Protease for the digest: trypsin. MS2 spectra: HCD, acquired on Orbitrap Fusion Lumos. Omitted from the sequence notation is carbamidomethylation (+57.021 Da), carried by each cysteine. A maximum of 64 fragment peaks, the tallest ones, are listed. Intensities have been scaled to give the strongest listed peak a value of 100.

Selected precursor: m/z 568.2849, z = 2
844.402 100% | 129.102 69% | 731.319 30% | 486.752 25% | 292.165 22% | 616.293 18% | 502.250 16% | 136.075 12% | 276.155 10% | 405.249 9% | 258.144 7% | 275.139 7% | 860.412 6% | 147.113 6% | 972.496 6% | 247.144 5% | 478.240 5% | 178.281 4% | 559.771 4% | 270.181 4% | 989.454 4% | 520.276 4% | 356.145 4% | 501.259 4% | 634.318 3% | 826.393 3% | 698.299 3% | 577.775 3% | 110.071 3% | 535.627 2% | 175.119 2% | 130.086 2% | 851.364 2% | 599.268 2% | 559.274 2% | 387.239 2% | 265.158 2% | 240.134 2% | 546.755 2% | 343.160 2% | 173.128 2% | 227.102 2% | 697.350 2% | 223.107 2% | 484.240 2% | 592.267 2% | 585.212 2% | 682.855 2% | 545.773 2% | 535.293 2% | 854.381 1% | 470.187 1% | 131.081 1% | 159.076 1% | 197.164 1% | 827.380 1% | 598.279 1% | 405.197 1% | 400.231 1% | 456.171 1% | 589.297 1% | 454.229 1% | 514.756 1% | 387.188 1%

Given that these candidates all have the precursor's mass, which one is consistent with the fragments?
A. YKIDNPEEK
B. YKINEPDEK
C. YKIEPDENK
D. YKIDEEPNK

Select A (YKIDNPEEK). In terms of matched b and y ions, the counts are 15 for A, 10 for B, 8 for C and 10 for D.

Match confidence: near certain, 99%
Fragment assignments: y7 844.402 | y1-H2O 129.102 | y6 731.319 | y8²⁺ 486.752 | b2 292.165 | y5 616.293 | y4 502.250 | Y immonium 136.075 | y2 276.155 | b3 405.249 | y2-H2O 258.144 | b2-NH3 275.139 | b7 860.412 | y1 147.113 | y8 972.496 | y8-NH3²⁺ 478.240 | parent-NH3²⁺ 559.771 | b8 989.454 | b4 520.276 | internal PEE 356.145 | b5 634.318 | y7-H2O 826.393 | y1-NH3 130.086 | y5-NH3 599.268 | parent-H2O²⁺ 559.274 | b3-H2O 387.239 | internal IDN 343.160 | internal PE 227.102 | y4-H2O 484.240 | internal NPEE 470.187 | y7-NH3 827.380 | y5-H2O 598.279 | y3 405.197 | internal DNPE 456.171 | y3-H2O 387.188